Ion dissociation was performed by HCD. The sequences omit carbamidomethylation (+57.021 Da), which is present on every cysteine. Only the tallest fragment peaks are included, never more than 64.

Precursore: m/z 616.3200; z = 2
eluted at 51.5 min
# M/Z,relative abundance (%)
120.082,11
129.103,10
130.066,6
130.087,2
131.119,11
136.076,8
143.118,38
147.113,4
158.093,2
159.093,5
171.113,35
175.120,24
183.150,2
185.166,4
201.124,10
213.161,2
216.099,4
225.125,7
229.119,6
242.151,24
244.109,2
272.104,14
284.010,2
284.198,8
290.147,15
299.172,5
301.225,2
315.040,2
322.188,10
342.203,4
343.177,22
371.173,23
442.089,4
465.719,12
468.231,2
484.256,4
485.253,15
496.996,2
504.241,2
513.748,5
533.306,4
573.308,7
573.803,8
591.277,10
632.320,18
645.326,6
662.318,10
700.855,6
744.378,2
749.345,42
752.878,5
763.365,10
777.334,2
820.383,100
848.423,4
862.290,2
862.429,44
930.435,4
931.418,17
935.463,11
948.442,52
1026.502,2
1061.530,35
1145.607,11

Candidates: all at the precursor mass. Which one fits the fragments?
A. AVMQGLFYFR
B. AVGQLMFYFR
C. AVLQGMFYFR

The answer is C.

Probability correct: 99%
Ion assignments:
120.082 → imm. F
136.076 → imm. Y
143.118 → a2
158.093 → y1-NH3
171.113 → b2
175.120 → y1
185.166 → internal-VL-CO
213.161 → internal-VL
242.151 → internal-LQ
284.198 → b3
299.172 → internal-LQG
322.188 → y2
468.231 → y3-NH3
485.253 → y3
632.320 → y4
763.365 → y5
820.383 → y6
931.418 → y7-NH3
948.442 → y7
1061.530 → y8